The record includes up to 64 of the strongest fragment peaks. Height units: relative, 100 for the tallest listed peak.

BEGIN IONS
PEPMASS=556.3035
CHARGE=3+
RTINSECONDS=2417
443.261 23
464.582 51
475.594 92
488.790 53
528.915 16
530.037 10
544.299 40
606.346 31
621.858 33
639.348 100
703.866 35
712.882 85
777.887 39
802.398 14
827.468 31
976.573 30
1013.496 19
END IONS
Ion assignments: {"y5": 606.346, "y8": 976.573, "y8++": 488.790, "y11++": 639.348, "y12++": 712.882, "y12+++": 475.594, "y9-H2O++": 544.299, "y12-H2O++": 703.866}
Proposed peptides:
#1 EIFTAELEKTETKK 0.90
Elemental formula: C74H123N17O26; Theoretical neutral mass: 1665.8825 Da; Mass error: +3.7 ppm; Backbone bonds with an ion: 4 of 13; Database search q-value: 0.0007; From protein: DNA polymerase I (polA, A5FJH6); Position in protein: 529-542; Organism: Flavobacterium johnsoniae; Precursor neutral mass: 1665.889 Da; Order not shown by the fragments: E1-I2, T4-E6, L7-K9, T10-K14

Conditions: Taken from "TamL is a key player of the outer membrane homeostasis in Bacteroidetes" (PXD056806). The origin of the sample is Flavobacterium johnsoniae. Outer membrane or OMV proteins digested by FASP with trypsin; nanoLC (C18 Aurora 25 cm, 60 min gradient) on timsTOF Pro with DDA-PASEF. The sample: medium: CYE medium. The digesting enzyme was trypsin. Instrument for these spectra: timsTOF Pro.